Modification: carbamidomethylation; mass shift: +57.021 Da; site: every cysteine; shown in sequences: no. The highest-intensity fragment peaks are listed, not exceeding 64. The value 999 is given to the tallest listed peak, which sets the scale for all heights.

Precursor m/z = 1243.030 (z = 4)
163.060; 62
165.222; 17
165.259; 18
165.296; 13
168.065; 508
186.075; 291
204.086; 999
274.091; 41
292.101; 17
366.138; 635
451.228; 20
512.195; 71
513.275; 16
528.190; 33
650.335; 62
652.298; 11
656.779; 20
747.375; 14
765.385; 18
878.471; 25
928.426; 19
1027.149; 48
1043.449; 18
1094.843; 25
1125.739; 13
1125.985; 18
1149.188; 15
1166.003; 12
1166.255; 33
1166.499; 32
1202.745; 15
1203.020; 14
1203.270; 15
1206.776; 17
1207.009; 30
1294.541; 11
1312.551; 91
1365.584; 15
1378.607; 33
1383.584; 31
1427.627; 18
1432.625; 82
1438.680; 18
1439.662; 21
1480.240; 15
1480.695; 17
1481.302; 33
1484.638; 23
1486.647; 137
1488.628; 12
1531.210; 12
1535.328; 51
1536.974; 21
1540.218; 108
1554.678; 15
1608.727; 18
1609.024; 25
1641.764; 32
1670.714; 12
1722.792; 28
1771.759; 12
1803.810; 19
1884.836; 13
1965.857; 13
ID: AEIHGGSLINLTWTAPGDDYDHGTAHK with an N-glycan of about 2093 Da, composition not settled - 90%
Peak assignments:
163.060; 62 = unknown
165.222; 17 = unknown
165.259; 18 = unknown
165.296; 13 = unknown
168.065; 508 = HexNAc-2H2O oxonium
186.075; 291 = HexNAc-H2O oxonium
204.086; 999 = HexNAc oxonium
274.091; 41 = unknown
292.101; 17 = unknown
366.138; 635 = HexHexNAc oxonium
451.228; 20 = b4
512.195; 71 = HexHexNAcFuc oxonium
513.275; 16 = y5
528.190; 33 = Hex2HexNAc oxonium
650.335; 62 = y6
652.298; 11 = b7
656.779; 20 = y12^2+
747.375; 14 = b8-H2O
765.385; 18 = b8
878.471; 25 = b9
928.426; 19 = y8
1027.149; 48 = Y1^3+
1043.449; 18 = y9
1094.843; 25 = Y2^3+
1125.739; 13 = unknown
1125.985; 18 = unknown
1149.188; 15 = unknown
1166.003; 12 = unknown
1166.255; 33 = unknown
1166.499; 32 = unknown
1202.745; 15 = unknown
1203.020; 14 = unknown
1203.270; 15 = unknown
1206.776; 17 = unknown
1207.009; 30 = unknown
1294.541; 11 = y12-H2O
1312.551; 91 = y12
1365.584; 15 = y13-H2O
1378.607; 33 = unknown
1383.584; 31 = y13
1427.627; 18 = unknown
1432.625; 82 = unknown
1438.680; 18 = Y0^2+
1439.662; 21 = unknown
1480.240; 15 = unknown
1480.695; 17 = unknown
1481.302; 33 = unknown
1484.638; 23 = y14
1486.647; 137 = unknown
1488.628; 12 = unknown
1531.210; 12 = unknown
1535.328; 51 = unknown
1536.974; 21 = unknown
1540.218; 108 = Y1^2+
1554.678; 15 = unknown
1608.727; 18 = unknown
1609.024; 25 = unknown
1641.764; 32 = Y2^2+
1670.714; 12 = y15
1722.792; 28 = Y3^2+
1771.759; 12 = y16
1803.810; 19 = Y4^2+
1884.836; 13 = y17
1965.857; 13 = unknown

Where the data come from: For digestion, trypsin was used. These are HCD spectra.